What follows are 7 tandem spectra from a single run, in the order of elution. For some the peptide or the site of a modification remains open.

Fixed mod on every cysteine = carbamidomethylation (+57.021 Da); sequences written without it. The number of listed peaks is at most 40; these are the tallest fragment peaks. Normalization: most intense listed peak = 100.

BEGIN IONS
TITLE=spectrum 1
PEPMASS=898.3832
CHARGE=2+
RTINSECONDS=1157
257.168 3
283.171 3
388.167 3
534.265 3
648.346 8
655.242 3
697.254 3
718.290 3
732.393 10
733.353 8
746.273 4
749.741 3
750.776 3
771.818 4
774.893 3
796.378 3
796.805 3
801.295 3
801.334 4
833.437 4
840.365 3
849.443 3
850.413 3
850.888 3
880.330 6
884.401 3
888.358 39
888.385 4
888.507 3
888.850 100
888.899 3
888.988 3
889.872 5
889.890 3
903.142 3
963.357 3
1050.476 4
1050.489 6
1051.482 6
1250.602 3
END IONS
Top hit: YS(+79.97)SGASIGCTPTSTQAK
Estimated probability: 65%
Next best: YSS(+79.97)GASIGCTPTSTQAK 15%; YSSGAS(+79.97)IGCTPTSTQAK 5%
The fragments leave the site open.
From protein: Armadillo repeat-containing protein 6 (ARMC6, Q6NXE6) | Neutral mass: 1794.752 Da
Fragment ions, assuming the first:
732.393  y7
733.353  y15++
1050.489  y10
889.872  prec-NH3++
746.273  b7
833.437  y8
1250.602  y12

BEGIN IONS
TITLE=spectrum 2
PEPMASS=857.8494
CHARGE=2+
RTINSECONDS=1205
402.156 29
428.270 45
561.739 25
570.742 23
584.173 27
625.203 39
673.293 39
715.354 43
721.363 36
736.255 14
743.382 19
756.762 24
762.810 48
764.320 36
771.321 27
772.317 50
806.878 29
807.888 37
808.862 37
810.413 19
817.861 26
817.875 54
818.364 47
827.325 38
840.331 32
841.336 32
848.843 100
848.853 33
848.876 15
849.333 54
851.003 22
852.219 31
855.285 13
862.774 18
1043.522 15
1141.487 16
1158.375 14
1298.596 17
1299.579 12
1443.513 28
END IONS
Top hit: (+42.01)-MENGTGPY(+79.97)GEERPR
Estimated probability: 90%
Theoretical neutral mass: 1713.6818 Da | From protein: tRNA (guanine(26)-N(2))-dimethyltransferase (TRMT1, Q9NXH9) | Neutral mass: 1713.684 Da | Order taken from the database: E2-T5, G6-Y8, G9-E10, P13-R14
Fragment ions:
848.843  prec-H2O++
849.333  prec-NH3++
762.810  y13-NH3++
428.270  y3
808.862  prec-H3PO4++
402.156  internal ENGT
1443.513  b12
771.321  y13++
561.739  y9-H2O++
570.742  y9++
743.382  y6
1158.375  b10

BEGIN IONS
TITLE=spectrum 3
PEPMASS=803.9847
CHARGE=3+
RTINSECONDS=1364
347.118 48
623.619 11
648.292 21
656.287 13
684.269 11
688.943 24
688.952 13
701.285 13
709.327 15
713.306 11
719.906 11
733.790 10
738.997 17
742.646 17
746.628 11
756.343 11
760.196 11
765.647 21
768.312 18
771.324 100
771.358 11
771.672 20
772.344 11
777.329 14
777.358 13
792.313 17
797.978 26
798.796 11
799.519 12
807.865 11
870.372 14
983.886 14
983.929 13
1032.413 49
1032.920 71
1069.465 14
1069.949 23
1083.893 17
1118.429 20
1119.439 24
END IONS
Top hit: SSGDPEQIKEDS(+79.97)LS(+79.97)EESADAR
Estimated probability: 85%
Next best: another sequence or form 15%
Theoretical neutral mass: 2408.9258 Da | From protein: Serine/threonine-protein kinase RIO2 (RIOK2, Q9BVS4) | Neutral mass: 2408.932 Da | Order taken from the database: S1-D4, E6-Q7, K9-S14, E16-A20
Fragment ions:
771.324  prec-H3PO4+++
1032.920  y17++ isotope
1032.413  y17++
347.118  b4
797.978  prec-H2O+++
648.292  y6
1118.429  b20++
768.312  b14-H3PO4++
1069.465  y19-H3PO4++
870.372  y15-H3PO4++
777.329  y7
983.886  y16++
701.285  b7
798.796  y13++

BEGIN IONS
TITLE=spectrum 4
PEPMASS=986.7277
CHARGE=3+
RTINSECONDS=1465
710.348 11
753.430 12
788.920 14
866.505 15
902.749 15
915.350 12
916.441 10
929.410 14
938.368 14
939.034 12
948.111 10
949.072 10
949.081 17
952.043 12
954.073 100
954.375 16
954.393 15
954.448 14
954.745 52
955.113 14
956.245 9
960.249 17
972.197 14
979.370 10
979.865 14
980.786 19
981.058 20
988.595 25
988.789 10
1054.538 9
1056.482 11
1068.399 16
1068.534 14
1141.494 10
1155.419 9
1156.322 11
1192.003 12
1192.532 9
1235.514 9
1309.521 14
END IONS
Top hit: SS(+79.97)PHSTYYMGQSSSGGSIHS(+79.97)NLEQEK
Estimated probability: 10%
Next best: SS(+79.97)PHSTYY(+79.97)MGQSSSGGSIHSNLEQEK 10%; SS(+79.97)PHSTY(+79.97)YMGQSSSGGSIHSNLEQEK 10%; another sequence or form 70%
The fragments leave the site open.
Neutral mass: 2957.161 Da
Fragment ions, assuming the first:
954.073  prec-H3PO4+++
981.058  prec-NH3+++
929.410  y18-H3PO4++
1192.003  y21++
1141.494  y20++
1235.514  y22++

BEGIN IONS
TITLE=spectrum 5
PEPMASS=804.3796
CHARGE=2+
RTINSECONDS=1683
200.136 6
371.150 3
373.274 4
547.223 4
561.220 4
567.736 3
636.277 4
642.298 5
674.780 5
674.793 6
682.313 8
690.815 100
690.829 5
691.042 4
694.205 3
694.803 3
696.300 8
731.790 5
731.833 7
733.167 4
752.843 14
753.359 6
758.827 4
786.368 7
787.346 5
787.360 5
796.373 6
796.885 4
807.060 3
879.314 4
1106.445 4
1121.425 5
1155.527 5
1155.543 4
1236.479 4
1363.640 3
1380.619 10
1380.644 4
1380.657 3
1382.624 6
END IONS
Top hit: NIPEGSHQY(+79.97)ELLK
Estimated probability: 80%
Next best: NIPEGS(+79.97)HQYELLK 5%; another sequence or form 15%
The fragments leave the site open.
Neutral mass: 1606.745 Da
Fragment ions, assuming the first:
690.815  y11++
1380.619  y11
682.313  y11-NH3++
200.136  a2
642.298  y10++
674.780  b11++
1106.445  b9
636.277  internal PEGSHQ
373.274  y3

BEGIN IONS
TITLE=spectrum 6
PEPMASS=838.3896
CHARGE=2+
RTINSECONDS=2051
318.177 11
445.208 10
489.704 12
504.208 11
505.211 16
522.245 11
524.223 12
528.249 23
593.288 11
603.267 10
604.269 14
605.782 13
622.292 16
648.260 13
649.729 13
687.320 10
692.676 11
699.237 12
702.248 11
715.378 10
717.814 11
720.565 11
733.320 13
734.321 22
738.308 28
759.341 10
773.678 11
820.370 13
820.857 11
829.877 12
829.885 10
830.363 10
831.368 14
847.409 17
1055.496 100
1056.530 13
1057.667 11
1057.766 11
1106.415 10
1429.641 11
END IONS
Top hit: FVSDATPQAEVY(+79.97)LR
Estimated probability: 60%
Next best: another sequence or form 40%
Neutral mass: 1674.765 Da
Fragment ions:
1055.496  y8
528.249  y8++
605.782  y10-NH3++
829.877  prec-NH3++
1429.641  y12
759.341  y5
603.267  b6-H2O

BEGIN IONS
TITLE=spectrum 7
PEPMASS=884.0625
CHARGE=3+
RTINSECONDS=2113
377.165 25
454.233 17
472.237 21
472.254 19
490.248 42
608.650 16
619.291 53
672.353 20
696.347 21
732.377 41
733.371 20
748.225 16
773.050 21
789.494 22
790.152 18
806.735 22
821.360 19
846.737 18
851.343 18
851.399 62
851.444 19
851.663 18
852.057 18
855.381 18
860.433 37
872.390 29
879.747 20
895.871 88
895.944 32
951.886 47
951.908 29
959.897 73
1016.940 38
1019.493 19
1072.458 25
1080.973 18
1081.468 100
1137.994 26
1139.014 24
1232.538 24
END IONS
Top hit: STSTLEIQPSRAS(+79.97)PTSDIES(+79.97)VER
Estimated probability: 30%
Next best: STSTLEIQPSRASPTS(+79.97)DIES(+79.97)VER 15%; STSTLEIQPSRAS(+79.97)PTS(+79.97)DIESVER 10%; STSTLEIQPS(+79.97)RASPTSDIES(+79.97)VER 5%; another sequence or form 40%
The fragments leave the site open.
Neutral mass: 2649.166 Da
Fragment ions, assuming the first:
895.871  y15++
959.897  y16++
851.399  prec-H3PO4+++
619.291  b6
490.248  b5
732.377  b7
860.433  b8
377.165  b4
472.237  b5-H2O
472.254  y4-H3PO4
821.360  y21+++

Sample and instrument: The sample comes from Homo sapiens. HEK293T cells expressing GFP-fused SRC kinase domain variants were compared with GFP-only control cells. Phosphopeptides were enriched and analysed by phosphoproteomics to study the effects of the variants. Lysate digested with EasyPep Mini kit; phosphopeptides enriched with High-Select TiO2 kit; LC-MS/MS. Experimental condition: strain: HEK293T; material: cell lysate; extract: TiO2 phosphopeptide enrichment. The digesting enzyme was trypsin.